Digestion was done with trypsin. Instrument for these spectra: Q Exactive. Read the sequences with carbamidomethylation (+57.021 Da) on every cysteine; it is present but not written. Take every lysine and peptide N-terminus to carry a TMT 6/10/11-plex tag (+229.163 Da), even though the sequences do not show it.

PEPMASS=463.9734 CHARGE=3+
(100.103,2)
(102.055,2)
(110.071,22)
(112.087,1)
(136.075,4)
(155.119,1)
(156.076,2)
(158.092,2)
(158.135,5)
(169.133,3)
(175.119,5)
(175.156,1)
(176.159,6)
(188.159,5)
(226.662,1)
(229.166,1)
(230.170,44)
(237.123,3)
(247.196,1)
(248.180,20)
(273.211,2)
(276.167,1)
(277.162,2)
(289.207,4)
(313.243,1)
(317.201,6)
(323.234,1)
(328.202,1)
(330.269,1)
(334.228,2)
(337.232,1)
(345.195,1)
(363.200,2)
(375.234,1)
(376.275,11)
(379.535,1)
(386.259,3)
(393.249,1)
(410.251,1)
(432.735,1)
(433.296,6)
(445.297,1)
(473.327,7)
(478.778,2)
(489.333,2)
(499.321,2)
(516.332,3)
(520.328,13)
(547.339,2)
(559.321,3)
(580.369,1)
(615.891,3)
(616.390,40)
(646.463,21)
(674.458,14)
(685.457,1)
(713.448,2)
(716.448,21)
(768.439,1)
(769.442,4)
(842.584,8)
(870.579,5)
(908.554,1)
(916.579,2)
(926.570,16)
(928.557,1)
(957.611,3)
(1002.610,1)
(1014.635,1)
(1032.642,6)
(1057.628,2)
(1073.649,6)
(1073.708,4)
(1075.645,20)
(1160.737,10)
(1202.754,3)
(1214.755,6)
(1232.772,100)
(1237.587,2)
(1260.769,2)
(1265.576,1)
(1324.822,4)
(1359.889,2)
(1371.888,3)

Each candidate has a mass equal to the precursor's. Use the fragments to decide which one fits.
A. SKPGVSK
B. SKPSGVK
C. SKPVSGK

Candidate C.

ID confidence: very strong, 98%
Marked peaks: 230.170 -> tag ion, 289.207 -> a1, 317.201 -> b1, 376.275 -> y1, 386.259 -> b3(2+), 433.296 -> y2, 520.328 -> y3, 646.463 -> a2, 674.458 -> b2, 716.448 -> y5, 842.584 -> a4, 870.579 -> b4, 957.611 -> b5, 1014.635 -> b6, 1073.708 -> y6